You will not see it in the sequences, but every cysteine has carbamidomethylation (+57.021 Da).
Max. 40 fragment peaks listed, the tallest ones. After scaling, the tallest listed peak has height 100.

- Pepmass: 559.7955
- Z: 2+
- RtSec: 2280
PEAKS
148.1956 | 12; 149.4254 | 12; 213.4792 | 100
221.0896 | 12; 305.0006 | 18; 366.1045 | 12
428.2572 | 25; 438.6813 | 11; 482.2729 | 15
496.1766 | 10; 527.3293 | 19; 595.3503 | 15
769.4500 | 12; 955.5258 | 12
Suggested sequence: YGEELVGPVR (99%)
Modifications: none
Calculated mass: 1117.5768 Da
Precursor mass error: -0.3 ppm
Intensity explained: 28%
Cleavages seen: 5 of 9
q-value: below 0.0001
Source protein: Cytochrome c oxidase subunit 2 (ctaC, P9WP69)
Protein's organism: Mycobacterium tuberculosis
Explained peaks: 428.26 -> y4, 527.33 -> y5, 769.45 -> y7, 955.53 -> y9, 221.09 -> b2

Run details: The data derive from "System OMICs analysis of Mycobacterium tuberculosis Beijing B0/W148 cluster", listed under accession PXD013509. The sample originates from Mycobacterium tuberculosis. Peptides were generated by digestion with trypsin. The mass spectrometer was Q Exactive.